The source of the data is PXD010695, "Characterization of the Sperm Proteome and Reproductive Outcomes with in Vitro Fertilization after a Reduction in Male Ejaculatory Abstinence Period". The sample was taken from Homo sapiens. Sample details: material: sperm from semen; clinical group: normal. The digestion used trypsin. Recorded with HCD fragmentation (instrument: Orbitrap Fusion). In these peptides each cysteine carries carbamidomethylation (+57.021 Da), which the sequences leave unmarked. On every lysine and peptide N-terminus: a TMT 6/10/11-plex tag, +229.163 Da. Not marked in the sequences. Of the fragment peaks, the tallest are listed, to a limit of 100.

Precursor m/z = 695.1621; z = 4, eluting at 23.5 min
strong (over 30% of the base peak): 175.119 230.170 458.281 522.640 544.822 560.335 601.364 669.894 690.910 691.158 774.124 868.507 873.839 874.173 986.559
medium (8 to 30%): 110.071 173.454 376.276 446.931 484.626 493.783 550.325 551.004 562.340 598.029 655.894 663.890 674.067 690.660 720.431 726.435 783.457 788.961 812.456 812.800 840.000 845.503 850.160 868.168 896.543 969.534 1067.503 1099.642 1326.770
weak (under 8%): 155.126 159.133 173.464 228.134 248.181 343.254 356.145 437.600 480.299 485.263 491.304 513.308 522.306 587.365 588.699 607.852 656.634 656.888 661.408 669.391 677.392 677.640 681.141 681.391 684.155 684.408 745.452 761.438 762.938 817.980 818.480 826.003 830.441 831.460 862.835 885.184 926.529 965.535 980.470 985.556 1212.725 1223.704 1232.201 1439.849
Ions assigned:
175.119 → y1 +R
986.559 → y6
493.783 → y6++
1099.642 → y7 +I
550.325 → y7++
1212.725 → y8 +L
1326.770 → y9 +N
663.890 → y9++
1439.849 → y10 +I
720.431 → y10++
788.961 → y11++ +H
845.503 → y12++ +L
774.124 → y16+++
343.254 → b1 +L
458.281 → b2 +D
480.299 → b5++ +SGK
544.822 → b6++ +E
601.364 → b7++ +L
669.894 → b8++ +H
446.931 → b8+++
726.435 → b9++ +I
484.626 → b9+++
783.457 → b10++ +N
522.640 → b10+++
840.000 → b11++ +L
560.335 → b11+++
896.543 → b12++ +I
598.029 → b12+++
868.507 → b17+++
969.534 → y6-NH3
690.660 → p-H2O++++
690.910 → p-NH3++++
228.134 → internal IN
110.071 → immonium H
230.170 → whole tag
691.158 → p-NH3++++ 13C
Suggested sequence: LDSGKELHINLIPNKQDR
Assignment confidence: 99%
Other candidates: nothing close
PTMs: only the fixed ones | Calculated mass: 2776.6168 Da | Source protein: Heat shock protein HSP 90-alpha (HSP90AA1, P07900) | Position in protein: 70-87 | Protein's organism: Homo sapiens